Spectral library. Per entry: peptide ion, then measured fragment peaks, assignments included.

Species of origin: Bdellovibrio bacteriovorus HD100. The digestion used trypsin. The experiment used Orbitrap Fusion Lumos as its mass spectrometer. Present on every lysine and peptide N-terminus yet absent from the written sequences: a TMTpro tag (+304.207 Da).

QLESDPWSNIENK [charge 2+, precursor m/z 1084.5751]
226.822:27%, 230.170:12%, 233.181:3%, 305.214:19% [intact tag], 388.287:10%, 405.278:9% [a1], 433.273:48% [b1], 451.320:23% [y1],
485.214:2% [internal-PWSN], 518.361:3% [a2], 546.357:19% [b2], 548.336:3% [y2-NH3], 565.363:32% [y2], 598.297:4% [internal-PWSNI], 647.403:3% [a3], 675.399:33% [b3],
677.394:4%, 694.405:30% [y3], 762.430:11% [b4], 805.474:3%, 807.488:13% [y4], 859.455:5% [b5-H2O], 860.447:6%, 877.458:100% [b5],
904.506:2% [y5-NH3], 921.533:12% [y5], 974.515:4% [b6], 1008.564:18% [y6], 1062.551:4%, 1067.557:3%, 1076.071:13% [p-NH3²⁺], 1076.566:23% [p-NH3²⁺ M+1],
1130.558:3%, 1132.587:7%, 1133.580:7%, 1136.574:5%, 1160.585:6% [b7], 1161.591:7% [b7 M+1], 1194.643:3% [y7], 1230.605:2% [b8-NH3],
1248.624:4%, 1274.680:7% [y8-NH3], 1275.677:9% [y8-NH3 M+1], 1291.697:42% [y8], 1292.699:56% [y8 M+1], 1344.652:2%, 1361.673:7% [b9], 1362.670:10% [b9 M+1],
1406.722:3% [y9], 1407.724:7%, 1474.751:4% [b10], 1475.745:9% [y10-H2O], 1493.752:4% [y10], 1494.760:9%, 1604.798:9% [y11-H2O], 1623.802:4%,
1718.841:6% [y12-NH3], 1736.865:9%, 1864.946:3%, 1939.974:3%, 1990.975:3%, 2008.013:9%, 2010.013:11%, 2014.029:18%
Confidence in the match: secure

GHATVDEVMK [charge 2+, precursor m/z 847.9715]
226.819:96%, 226.834:9%, 230.170:26%, 232.176:5%, 233.180:9%, 243.412:5%, 305.214:18% [intact tag], 361.216:5%,
362.235:44% [b1], 388.289:11%, 451.320:93% [y1], 456.616:5%, 471.300:30% [a2], 499.294:90% [b2], 507.762:10% [b7²⁺], 542.336:18% [a3],
570.331:62% [b3], 582.359:66% [y2], 588.340:6%, 627.352:6%, 630.015:5%, 643.382:7% [a4], 653.368:10% [b4-H2O], 670.365:6%,
671.378:43% [b4], 681.430:29% [y3], 726.416:5%, 732.376:5%, 742.450:11% [a5], 745.435:5%, 752.436:16% [b5-H2O], 770.448:28% [b5],
792.459:11% [y4-H2O], 810.469:53% [y4], 838.970:45% [p-H2O²⁺], 867.466:6% [b6-H2O], 885.474:100% [b6], 925.497:55% [y5], 986.521:6% [a7], 1014.516:80% [b7],
1024.563:25% [y6], 1083.492:7%, 1085.586:10% [a8], 1089.505:7%, 1113.584:63% [b8], 1125.611:46% [y7], 1196.646:41% [y8], 1216.636:8% [a9],
1244.625:44% [b9], 1262.638:9%, 1310.653:8%, 1333.702:15% [y9], 1384.695:7%, 1390.734:16%, 1462.757:13%, 1463.778:8%,
1465.784:21%, 1516.782:19%, 1521.805:19%, 1533.804:83%, 1535.801:62%, 1536.808:75%, 1538.816:66%, 1539.819:95%
Confidence in the match: secure

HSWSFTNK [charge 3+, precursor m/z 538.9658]
159.092:77% [imm W], 207.112:13% [internal-SF-CO], 207.643:21%, 221.640:33% [b1²⁺], 226.814:18%, 226.830:18%, 230.170:14%, 235.108:9% [internal-SF],
246.123:10%, 251.159:14%, 265.156:21% [b2²⁺], 305.214:42% [intact tag], 335.192:22%, 344.198:50%, 349.190:22% [b3-H2O²⁺], 358.196:30% [b3²⁺],
388.287:37%, 392.707:78% [b4-H2O²⁺], 401.712:27% [b4²⁺], 414.278:37% [a1], 442.273:92% [b1], 451.320:72% [y1], 461.304:7%, 466.241:7% [b5-H2O²⁺],
501.310:14% [a2], 511.295:29% [b2-H2O], 517.268:6%, 529.305:100% [b2], 548.336:13% [y2-NH3], 565.363:93% [y2], 645.367:6%, 648.400:5% [y3-H2O],
649.386:9% [y3-NH3], 655.348:38%, 666.410:75% [y3], 673.358:17%, 687.388:14% [a3], 715.387:10% [b3], 730.908:3%, 736.416:3%,
745.268:4%, 774.419:5% [a4], 784.406:16% [b4-H2O], 795.464:3% [y4-H2O], 802.417:16% [b4], 813.480:22% [y4], 851.445:5%, 882.508:4% [y5-H2O],
883.493:4% [y5-NH3], 900.514:18% [y5]
Confidence in the match: secure

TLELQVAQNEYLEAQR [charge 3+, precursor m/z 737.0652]
175.118:9% [y1], 200.102:4% [internal-AQ], 226.821:38%, 242.150:7% [internal-LQ], 244.093:2% [internal-NE], 280.066:2%, 286.150:2% [y2-NH3], 299.170:2% [internal-QVA],
303.177:5% [y2], 324.698:8%, 355.124:4%, 372.151:3% [internal-QNE], 374.214:12% [y3], 381.240:13%, 389.755:2%, 406.261:10% [b1],
407.156:3% [internal-NEY], 445.269:5%, 451.320:3%, 477.068:2%, 494.804:4%, 503.255:11% [y4], 504.971:2%, 518.186:3%,
519.345:15% [b2], 546.301:4%, 548.370:2%, 566.771:4% [y9-H2O²⁺], 616.340:12% [y5], 620.396:5% [a3], 636.337:2%, 638.313:8%,
647.385:3%, 648.388:100% [b3], 701.396:3%, 715.895:5%, 743.459:3% [b4-H2O], 761.471:43% [b4], 778.497:5%, 779.403:23% [y6],
861.538:5% [a5], 862.465:2%, 871.529:2%, 889.529:45% [b5], 890.433:3% [y7-H2O], 908.446:13% [y7], 988.598:8% [b6], 1005.471:3% [y8-NH3],
1007.490:2%, 1022.488:24% [y8], 1059.644:5% [b7], 1091.559:2%, 1132.532:2% [y9-H2O], 1133.518:12% [y9-NH3], 1150.542:15% [y9], 1161.534:3%,
1162.546:6%, 1186.540:4%, 1204.555:4% [y10-NH3], 1221.583:21% [y10], 1275.644:4%, 1318.660:2%, 1320.652:6% [y11], 1483.294:2%
Confidence in the match: secure